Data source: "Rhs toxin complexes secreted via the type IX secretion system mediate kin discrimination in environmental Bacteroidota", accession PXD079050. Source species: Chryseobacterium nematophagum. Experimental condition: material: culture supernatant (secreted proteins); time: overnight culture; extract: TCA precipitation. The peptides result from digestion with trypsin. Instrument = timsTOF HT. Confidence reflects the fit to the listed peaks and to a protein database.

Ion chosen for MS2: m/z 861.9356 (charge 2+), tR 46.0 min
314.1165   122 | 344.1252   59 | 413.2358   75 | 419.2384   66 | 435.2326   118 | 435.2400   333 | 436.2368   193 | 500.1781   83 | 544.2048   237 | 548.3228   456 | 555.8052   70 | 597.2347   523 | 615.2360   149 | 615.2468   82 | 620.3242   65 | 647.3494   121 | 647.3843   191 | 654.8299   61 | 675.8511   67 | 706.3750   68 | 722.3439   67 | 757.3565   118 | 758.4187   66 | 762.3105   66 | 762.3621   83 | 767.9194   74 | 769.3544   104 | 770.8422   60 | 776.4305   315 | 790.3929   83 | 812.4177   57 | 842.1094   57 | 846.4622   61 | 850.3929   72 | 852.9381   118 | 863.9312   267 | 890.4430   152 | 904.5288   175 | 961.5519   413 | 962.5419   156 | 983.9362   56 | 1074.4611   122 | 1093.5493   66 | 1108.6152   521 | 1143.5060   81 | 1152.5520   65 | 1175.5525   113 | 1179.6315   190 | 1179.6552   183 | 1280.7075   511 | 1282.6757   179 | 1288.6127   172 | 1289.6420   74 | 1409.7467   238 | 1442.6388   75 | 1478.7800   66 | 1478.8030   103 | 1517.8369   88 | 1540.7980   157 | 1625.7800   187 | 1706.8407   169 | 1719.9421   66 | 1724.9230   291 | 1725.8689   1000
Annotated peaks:
- b3, 314.1165
- y3, 435.2326
- b5, 544.2048
- y4, 548.3228
- b6-H2O, 597.2347
- b6, 615.2468
- y5, 647.3843
- y6-H2O, 758.4187
- b7, 762.3105
- y6, 776.4305
- p-H2O++, 852.9381
- y7, 904.5288
- y8, 961.5519
- y9, 1108.6152
- b11, 1175.5525
- y10, 1179.6552
- y11, 1280.7075
- b12, 1288.6127
- y12, 1409.7467
- y13, 1540.7980
What it could be: {"[Gln->pyro-Glu]-QAMETAFGKEVLPYR": "99%"}
Mods: cyclisation to pyroglutamate on the N-terminus
Molecular formula: C78H119N19O23S
Precursor mass error: +6.9 ppm
Cleavages seen: 11 of 14
Observed mass: 1721.857 Da
Residues whose order the peaks leave open: Q1-A2, P13-R15